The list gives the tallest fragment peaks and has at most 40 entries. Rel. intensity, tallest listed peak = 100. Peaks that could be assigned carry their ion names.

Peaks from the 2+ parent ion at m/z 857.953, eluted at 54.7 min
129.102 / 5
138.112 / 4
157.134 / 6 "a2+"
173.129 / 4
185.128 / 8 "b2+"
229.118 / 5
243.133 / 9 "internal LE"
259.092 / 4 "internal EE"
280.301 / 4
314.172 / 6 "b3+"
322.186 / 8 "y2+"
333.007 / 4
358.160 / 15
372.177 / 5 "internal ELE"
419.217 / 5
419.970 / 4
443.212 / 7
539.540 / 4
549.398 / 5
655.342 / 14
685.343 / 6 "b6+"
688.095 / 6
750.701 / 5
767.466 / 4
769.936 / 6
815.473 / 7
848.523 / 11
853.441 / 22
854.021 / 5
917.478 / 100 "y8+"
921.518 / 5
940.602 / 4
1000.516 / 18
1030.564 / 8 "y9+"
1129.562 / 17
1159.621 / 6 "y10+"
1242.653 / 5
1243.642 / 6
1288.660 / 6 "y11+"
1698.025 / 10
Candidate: ALELEEIPGIVNDFR, almost certain
PTMs: none
Elemental formula: C77H123N19O25
Calculated mass: 1713.8938 Da
Matched intensity: 45%
Bond coverage: 7 of 14
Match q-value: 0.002
Stretches of unproven order: A1-L2, P8-D13, F14-R15

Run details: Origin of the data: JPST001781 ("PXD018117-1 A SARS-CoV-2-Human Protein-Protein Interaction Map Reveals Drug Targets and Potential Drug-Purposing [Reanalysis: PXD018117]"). Proteins were subjected to digestion with trypsin. Instrument for these spectra: Q Exactive Plus.